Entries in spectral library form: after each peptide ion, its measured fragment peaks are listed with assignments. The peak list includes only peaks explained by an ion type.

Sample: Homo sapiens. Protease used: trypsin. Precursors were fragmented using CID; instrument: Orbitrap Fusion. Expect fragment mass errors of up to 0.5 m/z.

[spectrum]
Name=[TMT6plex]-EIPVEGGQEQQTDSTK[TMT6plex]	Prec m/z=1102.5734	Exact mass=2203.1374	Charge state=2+
> 564.36 (100.0) [y3]
> 1732.97 (67.8) [y14]
> 1640.79 (47.1) [b13]
> 866.97 (45.3) [y14++]
> 472.28 (32.8) [b2]
> 1407.66 (32.8) [y11]
> 477.40 (29.3) [y2]
> 780.49 (26.4) [y5]
> 923.49 (24.1) [y15++]
> 359.13 (23.3) [b1]
> 565.29 (19.5) [y3 M+1]
> 908.64 (19.5) [y6]
> 797.51 (16.1) [b5]
> 1039.52 (15.5) [b8]
> 1408.77 (15.5) [y11 M+1]
Est. probability: 98%

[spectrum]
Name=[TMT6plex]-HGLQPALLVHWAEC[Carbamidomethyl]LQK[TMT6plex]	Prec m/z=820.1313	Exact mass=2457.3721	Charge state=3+
> 777.57 (100.0) [y4]
> 977.65 (71.1) [y6]
> 648.64 (60.5) [b10++]
> 651.14 (48.8) [y8++]
> 1163.69 (46.4) [y7]
> 906.53 (46.0) [y5]
> 473.91 (43.0) [b7++]
> 741.77 (41.9) [b11++]
> 1042.44 (38.6) [b16++]
> 962.01 (37.9) [y14++]
> 897.68 (36.0) [y13++]
Est. probability: 99%

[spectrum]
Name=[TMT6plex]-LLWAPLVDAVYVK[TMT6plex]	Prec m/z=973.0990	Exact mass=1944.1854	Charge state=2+
> 713.49 (100.0) [b4]
> 1232.81 (74.7) [y9]
> 642.49 (46.4) [b3]
> 1137.70 (38.6) [b8]
> 808.60 (36.2) [y5]
> 456.43 (34.6) [b2]
> 376.38 (30.0) [y1]
> 1303.88 (29.7) [y10]
> 923.55 (26.1) [y6]
> 643.52 (21.4) [b3 M+1]
> 924.60 (19.9) [y6 M+1]
> 638.50 (18.7) [y3]
> 614.50 (16.7) [a3]
> 343.34 (15.9) [b1]
Est. probability: 99%

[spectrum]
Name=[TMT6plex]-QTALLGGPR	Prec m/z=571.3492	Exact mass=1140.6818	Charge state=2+
> 784.51 (100.0) [y8]
> 756.50 (92.1) [b5]
> 870.60 (79.3) [b7]
> 643.43 (73.9) [b4]
> 813.52 (63.2) [b6]
> 562.30 (61.5) [p-H2O++]
> 785.52 (58.9) [y8 M+1]
> 358.23 (46.1) [b1]
> 530.43 (43.8) [b3]
> 683.42 (40.4) [y7]
> 757.57 (38.9) [b5 M+1]
> 871.55 (38.0) [b7 M+1]
> 644.43 (36.3) [b4 M+1]
> 330.28 (34.8) [a1]
> 369.21 (27.6) [y4-NH3]
> 814.53 (27.0) [b6 M+1]
> 312.21 (23.1) [y3-NH3]
> 612.47 (22.6) [y6]
> 459.28 (21.5) [b2]
> 531.49 (17.7) [b3 M+1]
> 386.23 (17.1) [y4]
> 967.63 (17.1) [b8]
> 684.54 (15.6) [y7 M+1]
> 499.45 (12.3) [y5]
> 359.23 (12.2) [b1 M+1]
> 767.43 (11.1) [y8-NH3]
> 482.40 (11.1) [y5-NH3]
Est. probability: 99%